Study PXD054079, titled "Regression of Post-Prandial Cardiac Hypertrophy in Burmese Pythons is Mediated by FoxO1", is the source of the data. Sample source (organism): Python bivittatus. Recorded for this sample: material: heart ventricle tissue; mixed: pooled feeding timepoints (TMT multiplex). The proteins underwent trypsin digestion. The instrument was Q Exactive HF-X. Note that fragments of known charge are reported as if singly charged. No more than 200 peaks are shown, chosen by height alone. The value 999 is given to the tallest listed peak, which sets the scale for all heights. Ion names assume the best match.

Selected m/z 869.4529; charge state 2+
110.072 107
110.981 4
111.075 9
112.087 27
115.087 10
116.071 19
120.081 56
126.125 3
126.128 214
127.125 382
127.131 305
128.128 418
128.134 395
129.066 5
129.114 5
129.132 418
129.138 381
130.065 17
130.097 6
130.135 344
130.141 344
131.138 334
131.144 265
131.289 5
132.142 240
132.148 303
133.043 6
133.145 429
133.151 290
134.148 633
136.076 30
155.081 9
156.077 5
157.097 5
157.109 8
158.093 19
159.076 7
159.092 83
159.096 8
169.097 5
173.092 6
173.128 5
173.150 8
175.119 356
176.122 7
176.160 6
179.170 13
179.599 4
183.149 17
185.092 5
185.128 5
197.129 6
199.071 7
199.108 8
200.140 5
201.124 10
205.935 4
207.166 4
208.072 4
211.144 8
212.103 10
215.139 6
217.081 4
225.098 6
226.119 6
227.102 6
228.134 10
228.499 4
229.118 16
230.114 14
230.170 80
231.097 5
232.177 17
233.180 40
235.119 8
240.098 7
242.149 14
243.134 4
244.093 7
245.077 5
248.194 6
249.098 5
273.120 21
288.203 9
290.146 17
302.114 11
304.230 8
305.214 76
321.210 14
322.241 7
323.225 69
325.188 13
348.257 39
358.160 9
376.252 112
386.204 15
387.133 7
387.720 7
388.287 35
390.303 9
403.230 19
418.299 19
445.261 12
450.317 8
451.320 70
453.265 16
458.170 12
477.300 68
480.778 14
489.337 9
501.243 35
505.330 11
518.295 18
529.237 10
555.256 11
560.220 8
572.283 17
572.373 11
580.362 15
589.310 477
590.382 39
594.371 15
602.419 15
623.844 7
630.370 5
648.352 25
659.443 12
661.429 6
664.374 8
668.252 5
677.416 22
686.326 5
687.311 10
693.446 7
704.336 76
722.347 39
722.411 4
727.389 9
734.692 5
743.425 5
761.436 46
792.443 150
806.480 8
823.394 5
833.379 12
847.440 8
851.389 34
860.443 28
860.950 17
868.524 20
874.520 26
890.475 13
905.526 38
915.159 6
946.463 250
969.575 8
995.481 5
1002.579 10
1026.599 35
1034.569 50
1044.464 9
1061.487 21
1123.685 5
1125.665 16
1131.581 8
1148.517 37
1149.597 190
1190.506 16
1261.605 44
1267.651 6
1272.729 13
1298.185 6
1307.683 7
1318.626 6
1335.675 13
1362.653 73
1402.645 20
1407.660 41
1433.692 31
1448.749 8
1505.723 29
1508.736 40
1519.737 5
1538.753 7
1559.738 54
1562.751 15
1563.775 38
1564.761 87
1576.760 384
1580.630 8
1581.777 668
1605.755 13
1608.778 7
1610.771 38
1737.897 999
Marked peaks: 175.119 y1 +R, 290.146 y2 +D, 403.230 y3 +L, 589.310 y4 +W, 704.336 y5 +D, 833.379 y6 +E, 946.463 y7 +I, 1061.487 y8 +D, 1148.517 y9 +S, 1261.605 y10 +L, 1362.653 y11 +T, 376.252 b1 +(+304.21)-A, 477.300 b2 +T, 590.382 b3 +L, 677.416 b4 +S, 792.443 b5 +D, 905.526 b6 +I, 1034.569 b7 +E, 1149.597 b8 +D, 1335.675 b9 +W, 1448.749 b10 +L, 1563.775 b11 +D, 157.109 y1-H2O, 158.093 y1-NH3, 273.120 y2-NH3, 386.204 y3-NH3, 572.283 y4-NH3, 686.326 y5-H2O, 687.311 y5-NH3, 1044.464 y8-NH3, 572.373 b3-H2O, 1131.581 b8-H2O, 348.257 a1, 1307.683 a9, 860.443 precursor-H2O²⁺, 1737.897 precursor, 358.160 DIE internal, 112.087 Imm-R-NH3, 129.114 Imm-R, 159.092 Imm-W, 305.214 whole tag, 126.125 reporter, 126.128 reporter, 127.125 reporter, 127.131 reporter, 128.128 reporter, 128.134 reporter, 129.132 reporter, 129.138 reporter, 130.135 reporter, 130.141 reporter, 131.138 reporter, 131.144 reporter, 132.142 reporter, 132.148 reporter, 133.145 reporter, 133.151 reporter, 134.148 reporter, 176.122 y1 iso1, 860.950 precursor-H2O²⁺ iso1
Proposed peptide: (+304.21)-ATLSDIEDWLDR (very strong)
Precursor mass error: +0.4 ppm
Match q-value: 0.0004
Protein's organism: Python bivittatus
Residues whose order the peaks leave open: none